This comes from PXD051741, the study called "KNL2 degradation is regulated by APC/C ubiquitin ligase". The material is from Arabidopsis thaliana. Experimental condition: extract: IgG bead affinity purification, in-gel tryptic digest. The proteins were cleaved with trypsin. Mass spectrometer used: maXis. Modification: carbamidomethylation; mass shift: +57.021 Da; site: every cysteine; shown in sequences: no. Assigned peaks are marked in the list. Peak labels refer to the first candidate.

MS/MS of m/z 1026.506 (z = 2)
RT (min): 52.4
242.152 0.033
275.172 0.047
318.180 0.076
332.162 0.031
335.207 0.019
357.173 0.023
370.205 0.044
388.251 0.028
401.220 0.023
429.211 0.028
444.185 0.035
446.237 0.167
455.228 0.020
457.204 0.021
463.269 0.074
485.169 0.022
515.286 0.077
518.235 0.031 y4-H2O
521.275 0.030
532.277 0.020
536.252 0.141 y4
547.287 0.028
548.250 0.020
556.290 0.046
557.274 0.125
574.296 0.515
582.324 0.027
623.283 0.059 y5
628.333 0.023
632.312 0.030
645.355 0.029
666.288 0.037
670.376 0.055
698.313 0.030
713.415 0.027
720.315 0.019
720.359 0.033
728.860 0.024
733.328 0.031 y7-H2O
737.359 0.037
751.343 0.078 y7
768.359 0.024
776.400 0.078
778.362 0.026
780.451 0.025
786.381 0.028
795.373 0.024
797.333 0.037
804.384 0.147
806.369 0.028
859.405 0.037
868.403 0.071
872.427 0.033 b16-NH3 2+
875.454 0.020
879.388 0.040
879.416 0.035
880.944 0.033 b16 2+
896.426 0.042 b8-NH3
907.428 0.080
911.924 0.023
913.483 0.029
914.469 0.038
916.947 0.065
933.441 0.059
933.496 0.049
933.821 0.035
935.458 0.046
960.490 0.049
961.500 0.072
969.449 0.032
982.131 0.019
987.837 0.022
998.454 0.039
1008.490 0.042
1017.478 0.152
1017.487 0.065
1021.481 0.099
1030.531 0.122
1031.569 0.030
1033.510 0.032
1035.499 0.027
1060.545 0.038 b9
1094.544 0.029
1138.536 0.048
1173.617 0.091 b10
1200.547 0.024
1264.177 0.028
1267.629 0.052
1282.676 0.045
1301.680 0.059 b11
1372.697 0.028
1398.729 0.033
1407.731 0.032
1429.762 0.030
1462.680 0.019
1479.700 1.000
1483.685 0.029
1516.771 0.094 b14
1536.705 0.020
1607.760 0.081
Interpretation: VKDVENEVFLQGASPFSW, fairly confident, 90%
Modified residues: none; Elemental formula: C95H138N22O29; Share of listed intensity explained: 12%; Bond coverage: 6 of 17; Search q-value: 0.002
Probable co-eluting peptide: GFLQQPDFVNMMQEIQK/2 at m/z 1027.00, with y2 275.172, b3 318.180, b5 574.296, y5 645.355, y6 776.400, b7 786.381, y8 1021.481, y12 1479.700, b13 1536.705, y13 1607.760